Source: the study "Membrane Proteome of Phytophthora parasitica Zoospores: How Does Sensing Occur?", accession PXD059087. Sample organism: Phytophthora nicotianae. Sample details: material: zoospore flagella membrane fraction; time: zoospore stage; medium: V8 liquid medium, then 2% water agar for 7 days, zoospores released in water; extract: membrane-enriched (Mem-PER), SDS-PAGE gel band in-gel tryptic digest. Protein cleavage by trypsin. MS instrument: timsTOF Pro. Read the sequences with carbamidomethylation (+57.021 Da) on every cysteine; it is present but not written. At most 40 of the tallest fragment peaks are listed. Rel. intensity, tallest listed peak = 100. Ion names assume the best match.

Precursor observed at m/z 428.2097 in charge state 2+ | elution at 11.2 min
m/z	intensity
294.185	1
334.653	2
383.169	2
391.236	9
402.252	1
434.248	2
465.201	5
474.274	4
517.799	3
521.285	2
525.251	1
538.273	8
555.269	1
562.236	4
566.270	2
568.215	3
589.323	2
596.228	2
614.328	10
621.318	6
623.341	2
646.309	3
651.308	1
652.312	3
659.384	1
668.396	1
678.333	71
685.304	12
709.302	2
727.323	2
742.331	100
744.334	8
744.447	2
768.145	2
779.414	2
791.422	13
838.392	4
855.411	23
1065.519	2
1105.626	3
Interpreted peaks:
294.19	y2
391.24	y3
538.27	y4
685.30	y5
742.33	y6
562.24	b5
709.30	b6
474.27	y4-CH4SO
678.33	y6-CH4SO
855.41	precursor
Likeliest peptide: LGM[Oxidation]M[Oxidation]PFK
Match probability: 99%
Also possible: nothing close
Mods: oxidation on M3 and oxidation on M4 | Mass error: +2.1 ppm | Backbone bonds with an ion: 6 of 6 | Protein: PLANT CADMIUM RESISTANCE 3 protein (AM587_10014903, W2JK00) | Taxon: Phytophthora nicotianae | Residues the ladder does not order: none